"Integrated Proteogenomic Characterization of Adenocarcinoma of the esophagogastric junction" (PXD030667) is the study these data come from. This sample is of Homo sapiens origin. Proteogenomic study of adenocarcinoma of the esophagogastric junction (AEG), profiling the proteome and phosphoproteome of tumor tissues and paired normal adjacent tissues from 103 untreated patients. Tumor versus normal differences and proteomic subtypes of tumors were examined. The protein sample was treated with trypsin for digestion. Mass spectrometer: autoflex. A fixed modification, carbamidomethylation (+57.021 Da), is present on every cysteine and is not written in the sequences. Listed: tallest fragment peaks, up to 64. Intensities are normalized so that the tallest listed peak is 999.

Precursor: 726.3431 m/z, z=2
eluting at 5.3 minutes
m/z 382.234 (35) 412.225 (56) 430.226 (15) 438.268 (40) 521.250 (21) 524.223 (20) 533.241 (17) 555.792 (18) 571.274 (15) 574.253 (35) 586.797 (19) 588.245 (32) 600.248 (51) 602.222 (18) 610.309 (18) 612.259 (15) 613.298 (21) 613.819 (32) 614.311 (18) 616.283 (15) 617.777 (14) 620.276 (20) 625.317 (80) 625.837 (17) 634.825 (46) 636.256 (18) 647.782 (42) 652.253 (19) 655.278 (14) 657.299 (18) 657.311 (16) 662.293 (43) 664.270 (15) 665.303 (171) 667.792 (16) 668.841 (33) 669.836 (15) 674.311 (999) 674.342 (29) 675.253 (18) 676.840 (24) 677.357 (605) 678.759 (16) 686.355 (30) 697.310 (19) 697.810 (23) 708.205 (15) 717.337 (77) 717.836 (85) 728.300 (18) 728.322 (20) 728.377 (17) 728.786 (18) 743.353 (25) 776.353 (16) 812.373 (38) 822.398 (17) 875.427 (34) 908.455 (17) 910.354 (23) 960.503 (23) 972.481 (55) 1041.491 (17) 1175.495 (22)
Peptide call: RRS[+79.9663]PPPGPDGHAK, 95%
Modified residues: phosphorylation on S3
Molecular formula: C58H95N22O20P
Precursor mass error: -7.9 ppm
Explained intensity: 59%
Bonds covered: 5 of 12
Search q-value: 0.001
Protein match: tRNA (guanine-N(7)-)-methyltransferase non-catalytic subunit WDR4 (WDR4, P57081)
Residues: 389-401
Neutral mass: 1450.672 Da
What each peak is:
| m/z | ion |
|---|---|
| 382.23 | b3-H3PO4 |
| 412.23 | y4 |
| 521.25 | y11-H3PO4^2 |
| 617.78 | b11^2 |
| 674.31 | b5 |
| 677.36 | precursor-H3PO4^2 |
| 717.34 | precursor-H2O^2 |
| 717.84 | precursor-NH3^2 |
| 875.43 | y9 |
| 972.48 | y10 |
| 1041.49 | y11-H3PO4 |